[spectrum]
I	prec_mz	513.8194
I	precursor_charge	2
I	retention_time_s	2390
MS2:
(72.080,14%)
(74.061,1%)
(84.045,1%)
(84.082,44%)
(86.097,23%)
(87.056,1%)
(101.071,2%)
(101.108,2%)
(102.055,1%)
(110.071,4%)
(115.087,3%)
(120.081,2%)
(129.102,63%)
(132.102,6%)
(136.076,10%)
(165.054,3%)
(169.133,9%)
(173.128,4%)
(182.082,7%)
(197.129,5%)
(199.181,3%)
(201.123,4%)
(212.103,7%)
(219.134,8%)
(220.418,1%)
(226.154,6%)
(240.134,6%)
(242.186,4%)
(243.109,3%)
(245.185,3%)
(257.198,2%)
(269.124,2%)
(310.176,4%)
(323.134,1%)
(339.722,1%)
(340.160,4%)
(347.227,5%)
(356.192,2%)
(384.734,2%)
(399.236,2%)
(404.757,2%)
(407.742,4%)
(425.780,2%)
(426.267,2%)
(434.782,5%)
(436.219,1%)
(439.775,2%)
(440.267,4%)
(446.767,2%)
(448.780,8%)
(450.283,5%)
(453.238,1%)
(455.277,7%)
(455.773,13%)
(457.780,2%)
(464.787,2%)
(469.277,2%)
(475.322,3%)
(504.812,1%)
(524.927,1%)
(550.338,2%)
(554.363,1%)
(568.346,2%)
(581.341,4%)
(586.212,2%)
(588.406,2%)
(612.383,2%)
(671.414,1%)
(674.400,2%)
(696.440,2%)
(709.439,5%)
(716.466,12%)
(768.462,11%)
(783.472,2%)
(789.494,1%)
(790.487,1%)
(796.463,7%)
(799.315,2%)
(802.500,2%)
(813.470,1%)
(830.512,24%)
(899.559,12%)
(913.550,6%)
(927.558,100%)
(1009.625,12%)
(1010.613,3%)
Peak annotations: y1+ at 132.102, y2+ at 219.134, y3+ at 347.227, y4+ at 475.322, y5+ at 588.406, y7+ at 716.466, y8+ at 830.512, y9+ at 927.558, b2+ at 197.129, b8++ at 404.757, y2-H2O+ at 201.123, y8-NH3+ at 813.470, y9-H2O++ at 455.277, y9-NH3++ at 455.773, b8-H2O+ at 790.487, a2+ at 169.133, precursor-H2O++ at 504.812, internal PN at 212.103, internal LK at 242.186, internal NGA at 243.109, internal KK at 257.198, internal PNG at 269.124, internal PNGA at 340.160, internal NGAL at 356.192, internal PNGALK at 581.341, imm(V) at 72.080, imm(K-NH3) at 84.082, imm(L/I) at 86.097, imm(N) at 87.056, imm(K) at 101.108
ID: VPNGALKKSL, very strong, 99%
Molecular formula: C46H83N13O13; Monoisotopic mass: 1025.6233 Da; Bond coverage: 8 of 9; Protein: COMM domain-containing protein 7 (COMMD7, Q86VX2); Organism: Homo sapiens; Precursor neutral mass: 1025.624 Da
Probably mixed in: KPKDKVSLI (2+, m/z 514.33): b2+ at 226.154, y2+ at 245.185, b4+ at 469.277, b6+ at 696.440, b7+ at 783.472, y7+ at 802.500, y8+ at 899.559

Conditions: Sample from Homo sapiens. The peptides under study were measured in the absence of a protease digestion step. Which instrument? orbitrap.